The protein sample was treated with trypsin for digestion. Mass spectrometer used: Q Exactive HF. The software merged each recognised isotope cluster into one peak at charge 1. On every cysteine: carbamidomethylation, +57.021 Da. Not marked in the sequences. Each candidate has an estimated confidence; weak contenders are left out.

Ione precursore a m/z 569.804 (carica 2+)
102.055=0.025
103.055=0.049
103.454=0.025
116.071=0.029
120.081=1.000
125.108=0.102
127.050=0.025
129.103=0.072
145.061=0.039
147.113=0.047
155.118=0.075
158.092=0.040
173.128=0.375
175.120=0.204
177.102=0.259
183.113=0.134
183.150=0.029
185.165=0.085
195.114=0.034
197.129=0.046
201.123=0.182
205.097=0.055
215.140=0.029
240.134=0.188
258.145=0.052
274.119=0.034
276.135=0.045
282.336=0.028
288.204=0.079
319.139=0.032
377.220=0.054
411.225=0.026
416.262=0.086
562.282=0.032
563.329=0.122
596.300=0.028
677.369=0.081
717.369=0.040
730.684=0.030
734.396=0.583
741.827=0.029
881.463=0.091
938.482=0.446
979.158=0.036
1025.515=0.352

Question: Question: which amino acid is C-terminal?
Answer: R (arginine).

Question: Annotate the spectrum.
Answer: 175.120 is y1 +R, 288.204 is y2 +L, 416.262 is y3 +Q, 563.329 is y4 +F, 677.369 is y5 +N, 734.396 is y6 +G, 881.463 is y7 +F, 938.482 is y8 +G, 1025.515 is y9 +S, 201.123 is b2 +LS, 258.145 is b3 +G, 158.092 is y1-NH3, 717.369 is y6-NH3, 183.113 is b2-H2O, 240.134 is b3-H2O, 173.128 is a2, 127.050 is internal SG-H2O, 145.061 is internal SG, 177.102 is internal GF-CO, 205.097 is internal GF, 276.135 is internal FQ, 319.139 is internal FGN, 120.081 is Imm-F

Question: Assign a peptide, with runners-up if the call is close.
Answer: LSGFGNFQLR
Reliability: 99%
Alternative assignments: none

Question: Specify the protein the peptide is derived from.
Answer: Integration host factor subunit alpha (ihfA, A0AAE6DFQ9), residues 83 to 92.

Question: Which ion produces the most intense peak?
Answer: m/z 120.081 = Imm-F; the immonium ion of phenylalanine.